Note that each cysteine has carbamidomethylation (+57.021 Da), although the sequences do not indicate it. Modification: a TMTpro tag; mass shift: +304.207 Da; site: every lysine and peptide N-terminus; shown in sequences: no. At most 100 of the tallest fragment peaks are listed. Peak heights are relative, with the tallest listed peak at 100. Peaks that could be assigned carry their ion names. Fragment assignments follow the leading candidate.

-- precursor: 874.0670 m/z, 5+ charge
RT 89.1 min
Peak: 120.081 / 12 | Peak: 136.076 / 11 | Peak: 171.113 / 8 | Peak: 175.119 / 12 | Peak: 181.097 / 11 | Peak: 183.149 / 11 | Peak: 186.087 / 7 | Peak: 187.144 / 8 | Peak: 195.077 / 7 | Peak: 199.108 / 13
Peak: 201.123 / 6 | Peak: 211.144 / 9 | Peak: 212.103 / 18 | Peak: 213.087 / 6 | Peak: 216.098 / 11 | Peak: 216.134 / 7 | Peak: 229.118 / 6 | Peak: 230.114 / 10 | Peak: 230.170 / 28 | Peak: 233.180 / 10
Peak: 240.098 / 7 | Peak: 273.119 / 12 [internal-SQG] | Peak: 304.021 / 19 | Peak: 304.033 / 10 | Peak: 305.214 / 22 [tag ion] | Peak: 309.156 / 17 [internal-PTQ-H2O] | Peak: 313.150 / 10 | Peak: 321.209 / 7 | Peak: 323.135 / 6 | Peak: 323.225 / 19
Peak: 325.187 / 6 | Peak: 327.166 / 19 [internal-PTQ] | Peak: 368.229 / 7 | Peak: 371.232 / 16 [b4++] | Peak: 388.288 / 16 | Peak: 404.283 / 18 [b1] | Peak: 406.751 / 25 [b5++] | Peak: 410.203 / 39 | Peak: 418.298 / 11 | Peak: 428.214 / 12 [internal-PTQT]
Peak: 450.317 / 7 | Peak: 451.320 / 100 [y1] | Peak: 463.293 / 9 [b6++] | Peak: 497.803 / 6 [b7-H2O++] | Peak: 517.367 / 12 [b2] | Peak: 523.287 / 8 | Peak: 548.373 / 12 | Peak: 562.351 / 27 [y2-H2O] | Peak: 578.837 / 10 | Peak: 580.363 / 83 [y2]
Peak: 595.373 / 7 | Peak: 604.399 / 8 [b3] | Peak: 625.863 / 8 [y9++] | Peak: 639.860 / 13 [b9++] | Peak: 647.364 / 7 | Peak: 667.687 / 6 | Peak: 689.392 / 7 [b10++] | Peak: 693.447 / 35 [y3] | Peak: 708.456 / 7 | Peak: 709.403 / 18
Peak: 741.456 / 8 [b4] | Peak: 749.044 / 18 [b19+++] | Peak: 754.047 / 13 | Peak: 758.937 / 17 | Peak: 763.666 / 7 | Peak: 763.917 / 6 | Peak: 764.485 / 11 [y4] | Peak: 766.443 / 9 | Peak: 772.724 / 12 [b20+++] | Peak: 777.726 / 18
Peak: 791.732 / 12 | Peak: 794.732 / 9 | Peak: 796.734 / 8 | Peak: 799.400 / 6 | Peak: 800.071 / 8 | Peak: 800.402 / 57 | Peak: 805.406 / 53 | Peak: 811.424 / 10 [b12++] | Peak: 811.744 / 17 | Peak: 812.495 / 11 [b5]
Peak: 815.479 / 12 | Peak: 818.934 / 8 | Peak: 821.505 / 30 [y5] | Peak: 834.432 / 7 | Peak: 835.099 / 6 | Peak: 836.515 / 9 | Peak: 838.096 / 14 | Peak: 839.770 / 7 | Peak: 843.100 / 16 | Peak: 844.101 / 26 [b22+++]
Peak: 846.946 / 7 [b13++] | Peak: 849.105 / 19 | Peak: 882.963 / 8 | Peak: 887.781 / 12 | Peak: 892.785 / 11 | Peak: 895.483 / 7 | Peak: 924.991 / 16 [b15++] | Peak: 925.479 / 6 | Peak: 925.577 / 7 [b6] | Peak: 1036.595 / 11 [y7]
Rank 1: VISHAISEHVEDAGVHSGDATLM[+15.9949]LPTQTISQGAIEK (secure)
Explained intensity: 43%
Bond coverage: 21 of 35
Protein match: Carbamoyl-phosphate synthase [ammonia], mitochondrial (Cps1, P07756)
Location: 1187-1222
Neutral mass: 4365.299 Da

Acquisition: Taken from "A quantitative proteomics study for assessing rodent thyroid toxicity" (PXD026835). The origin of the sample is Rattus norvegicus. Sample details: strain: Wistar (RjHan:WI), male; material: liver; fraction: 2. For digestion, trypsin was used. Spectra were recorded on Q Exactive HF using HCD fragmentation.